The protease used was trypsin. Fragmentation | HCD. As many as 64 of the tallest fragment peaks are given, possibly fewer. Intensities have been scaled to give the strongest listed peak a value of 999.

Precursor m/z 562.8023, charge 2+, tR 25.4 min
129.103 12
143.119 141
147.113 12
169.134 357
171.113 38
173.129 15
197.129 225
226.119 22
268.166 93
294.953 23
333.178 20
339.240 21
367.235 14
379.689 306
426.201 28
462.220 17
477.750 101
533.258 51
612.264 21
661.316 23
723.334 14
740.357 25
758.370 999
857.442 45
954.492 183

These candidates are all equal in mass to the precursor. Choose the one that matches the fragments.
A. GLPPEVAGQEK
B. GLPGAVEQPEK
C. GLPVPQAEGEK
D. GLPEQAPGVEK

C
b and y ions matched to peaks: 6 for A, 6 for B, 13 for C and 6 for D.

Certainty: 99%
Fragment matches:
y7	758.370
internal PV-CO	169.134
y7^2	379.689
internal PV	197.129
y9	954.492
a2	143.119
y9^2	477.750
b3	268.166
y5	533.258
y8	857.442
b2	171.113
internal PQAE	426.201
y7-H2O	740.357
y6	661.316
internal PQ	226.119
a4	339.240
internal PQAEGE	612.264
y3	333.178
y4	462.220
b4	367.235
y1-H2O	129.103
y1	147.113